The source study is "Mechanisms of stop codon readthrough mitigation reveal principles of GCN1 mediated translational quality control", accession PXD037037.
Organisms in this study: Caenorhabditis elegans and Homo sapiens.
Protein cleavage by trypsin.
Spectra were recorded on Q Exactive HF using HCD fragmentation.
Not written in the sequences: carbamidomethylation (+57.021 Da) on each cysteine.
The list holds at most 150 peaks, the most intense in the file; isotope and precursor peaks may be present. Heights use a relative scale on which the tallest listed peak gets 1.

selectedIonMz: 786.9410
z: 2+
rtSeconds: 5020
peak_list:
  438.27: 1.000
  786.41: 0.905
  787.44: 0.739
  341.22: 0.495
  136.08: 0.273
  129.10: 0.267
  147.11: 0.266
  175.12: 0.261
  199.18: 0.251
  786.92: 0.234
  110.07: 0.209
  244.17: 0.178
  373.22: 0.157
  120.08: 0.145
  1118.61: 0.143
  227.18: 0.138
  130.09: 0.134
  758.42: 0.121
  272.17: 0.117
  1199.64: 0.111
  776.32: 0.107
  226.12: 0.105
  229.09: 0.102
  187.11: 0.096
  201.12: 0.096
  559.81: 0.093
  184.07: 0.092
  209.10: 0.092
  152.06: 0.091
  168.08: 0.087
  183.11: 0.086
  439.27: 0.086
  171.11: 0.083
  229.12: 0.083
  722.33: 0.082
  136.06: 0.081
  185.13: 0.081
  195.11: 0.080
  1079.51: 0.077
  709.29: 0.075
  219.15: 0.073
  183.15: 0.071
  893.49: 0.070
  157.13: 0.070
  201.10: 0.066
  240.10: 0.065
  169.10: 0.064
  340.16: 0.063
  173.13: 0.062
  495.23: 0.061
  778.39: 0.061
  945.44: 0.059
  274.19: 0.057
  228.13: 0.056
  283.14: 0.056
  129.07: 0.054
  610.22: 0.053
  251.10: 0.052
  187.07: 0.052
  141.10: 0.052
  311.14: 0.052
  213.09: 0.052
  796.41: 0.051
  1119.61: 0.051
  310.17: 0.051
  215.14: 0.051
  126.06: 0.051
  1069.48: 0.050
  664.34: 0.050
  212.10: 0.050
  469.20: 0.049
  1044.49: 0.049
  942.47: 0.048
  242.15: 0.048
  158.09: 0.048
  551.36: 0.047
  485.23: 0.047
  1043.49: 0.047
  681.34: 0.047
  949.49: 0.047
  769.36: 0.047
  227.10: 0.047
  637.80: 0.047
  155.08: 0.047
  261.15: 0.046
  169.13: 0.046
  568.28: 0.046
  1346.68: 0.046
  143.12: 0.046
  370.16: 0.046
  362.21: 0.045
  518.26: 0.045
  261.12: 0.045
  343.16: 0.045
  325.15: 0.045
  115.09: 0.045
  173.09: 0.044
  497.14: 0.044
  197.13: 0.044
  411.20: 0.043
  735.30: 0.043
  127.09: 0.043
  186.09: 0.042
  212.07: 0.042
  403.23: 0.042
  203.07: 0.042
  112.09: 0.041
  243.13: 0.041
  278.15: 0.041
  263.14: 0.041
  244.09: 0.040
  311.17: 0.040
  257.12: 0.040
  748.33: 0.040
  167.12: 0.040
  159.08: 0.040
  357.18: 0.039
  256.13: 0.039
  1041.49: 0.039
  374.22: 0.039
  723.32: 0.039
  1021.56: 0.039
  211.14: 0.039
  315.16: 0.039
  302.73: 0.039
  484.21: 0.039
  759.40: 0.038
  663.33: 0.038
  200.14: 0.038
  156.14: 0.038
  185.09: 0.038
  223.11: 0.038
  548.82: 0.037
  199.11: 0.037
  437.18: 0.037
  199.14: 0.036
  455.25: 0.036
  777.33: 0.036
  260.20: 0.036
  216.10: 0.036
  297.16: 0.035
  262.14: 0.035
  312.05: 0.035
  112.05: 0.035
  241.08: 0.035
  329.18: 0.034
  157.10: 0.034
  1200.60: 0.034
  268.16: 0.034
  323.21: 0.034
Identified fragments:
147.11  y1
244.17  y2
438.27  y4
551.36  y5
1021.56  y9
1118.61  y10
559.81  y10++
1346.68  y12
227.18  b2
341.22  b3
455.25  b4
129.10  y1-H2O
130.09  y1-NH3
323.21  b3-H2O
199.18  a2
325.15  int(NEV-H2O)
340.16  int(NPQ)
343.16  int(NEV)
469.20  int(PQNE)
1119.61  y10 isotope
Suggested sequence: LINNPQNEVLPPPK
Confidence in the match: near certain
Monoisotopic mass: 1571.8671 Da; Precursor mass error: +0.2 ppm; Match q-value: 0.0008; Source protein: PIP-1 (spn-4, G5EF02); Position in protein: 132-145; Taxon: Caenorhabditis elegans; Order taken from the database: Q6-V9